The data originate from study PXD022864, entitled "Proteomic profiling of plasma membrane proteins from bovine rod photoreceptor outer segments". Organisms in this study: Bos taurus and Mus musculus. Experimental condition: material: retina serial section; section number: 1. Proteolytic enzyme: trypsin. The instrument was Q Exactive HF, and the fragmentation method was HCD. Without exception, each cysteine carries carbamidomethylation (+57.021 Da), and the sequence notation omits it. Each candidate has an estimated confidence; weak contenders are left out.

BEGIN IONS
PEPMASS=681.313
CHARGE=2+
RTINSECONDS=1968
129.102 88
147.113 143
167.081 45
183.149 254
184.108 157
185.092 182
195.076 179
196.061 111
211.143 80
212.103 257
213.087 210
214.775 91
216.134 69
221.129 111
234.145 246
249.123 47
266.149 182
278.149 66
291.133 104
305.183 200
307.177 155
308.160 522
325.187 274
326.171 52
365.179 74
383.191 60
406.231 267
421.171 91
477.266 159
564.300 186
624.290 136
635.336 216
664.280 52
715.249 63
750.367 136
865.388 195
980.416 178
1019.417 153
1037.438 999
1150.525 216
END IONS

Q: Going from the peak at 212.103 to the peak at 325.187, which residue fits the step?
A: It works out to 113.084, which fits leucine or isoleucine (L/I) (residue mass 113.084).

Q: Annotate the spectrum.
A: 147.11 y1 | 234.15 y2 | 305.18 y3 | 406.23 y4 | 477.27 y5 | 564.30 y6 | 635.34 y7 | 750.37 y8 | 865.39 y9 | 980.42 y10 | 1037.44 y11 | 1150.53 y12 | 624.29 y13^2 | 212.10 b2 | 325.19 b3 | 129.10 y1-H2O | 216.13 y2-H2O | 195.08 b2-NH3 | 307.18 b3-H2O | 308.16 b3-NH3 | 365.18 b4-NH3 | 184.11 a2 | 183.15 PL-CO internal | 211.14 PL internal | 383.19 PLGD internal

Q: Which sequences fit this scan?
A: NPLGDDDASATASK
Reliability: 99%

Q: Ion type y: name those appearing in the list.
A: y1, y2, y3, y4, y5, y6, y7, y8, y9, y10, y11, y12 and y13.

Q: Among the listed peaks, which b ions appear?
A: b2 and b3.